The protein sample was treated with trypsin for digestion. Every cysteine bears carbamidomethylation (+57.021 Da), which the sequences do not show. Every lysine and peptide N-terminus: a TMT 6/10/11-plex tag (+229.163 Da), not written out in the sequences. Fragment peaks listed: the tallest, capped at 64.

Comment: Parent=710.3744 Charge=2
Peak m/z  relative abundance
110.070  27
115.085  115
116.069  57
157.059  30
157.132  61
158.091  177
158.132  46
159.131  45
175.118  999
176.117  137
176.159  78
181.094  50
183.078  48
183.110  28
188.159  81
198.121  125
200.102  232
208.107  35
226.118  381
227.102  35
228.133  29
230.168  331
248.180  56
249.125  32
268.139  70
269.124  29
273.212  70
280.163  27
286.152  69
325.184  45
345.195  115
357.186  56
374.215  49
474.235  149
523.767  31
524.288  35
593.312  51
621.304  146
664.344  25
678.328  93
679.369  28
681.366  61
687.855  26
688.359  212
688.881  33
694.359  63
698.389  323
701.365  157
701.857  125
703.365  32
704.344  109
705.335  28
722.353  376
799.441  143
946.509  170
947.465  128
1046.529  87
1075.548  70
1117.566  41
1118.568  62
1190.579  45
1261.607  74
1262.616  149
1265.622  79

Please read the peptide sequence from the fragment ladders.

Precursor: m/z 710.3744; charge: 2+; neutral mass: 1418.734 Da.

y ladder (C-terminus first), start = water + proton (19.018):
y1 175.118: +156.100 = R
y3 374.215: +199.097 = a mass that would fit A + Q
y(n) 698.389: +324.174 = unidentified residues
y(n) 799.441: +101.052 = T
y(n) 946.509: +147.068 = F
y(n) 1075.548: +129.039 = E
Gap from the last y ion to MH+: 344.19 = D with the terminal +229.16

b series, read from the N-terminus, starting from a proton (1.007):
b1 345.195: +344.188 = D with the terminal +229.16
b2 474.235: +129.040 = E
b3 621.304: +147.069 = F
b4 722.353: +101.049 = T
b6 947.465: +225.112 = a mass that would fit P + Q
b7 1046.529: +99.064 = V
b8 1117.566: +71.037 = A
Step from the final b ion to the whole peptide (MH+ - H2O): 284.16 = a mass that would fit Q + R

Joining the ladders at b 1117.566 and y 175.118: 128.06 = Q

What the steps support is DEFT<225.112>VAQR; they leave the rest open.

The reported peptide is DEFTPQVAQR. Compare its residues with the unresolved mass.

The gap of 225.112 is PQ, calculated 225.111.
Calculated mass 1418.736 Da; observed 1418.734 Da.

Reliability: 99%
Identified fragments: {"y1-NH3": 158.091, "y1": 175.118, "internal PQ-CO": 198.121, "internal AQ": 200.102, "internal PQ": 226.118, "internal QV": 228.133, "whole tag": 230.168, "y2-NH3": 286.152, "internal PQV": 325.184, "b1": 345.195, "y3-NH3": 357.186, "y3": 374.215, "b2": 474.235, "a3": 593.312, "b3": 621.304, "y6-NH3": 681.366, "a4": 694.359, "y6": 698.389, "p-H2O++": 701.365, "p-NH3++": 701.857, "b4-H2O": 704.344, "b4": 722.353, "y7": 799.441, "y8": 946.509, "b6": 947.465, "b7": 1046.529, "y9": 1075.548, "b8": 1117.566}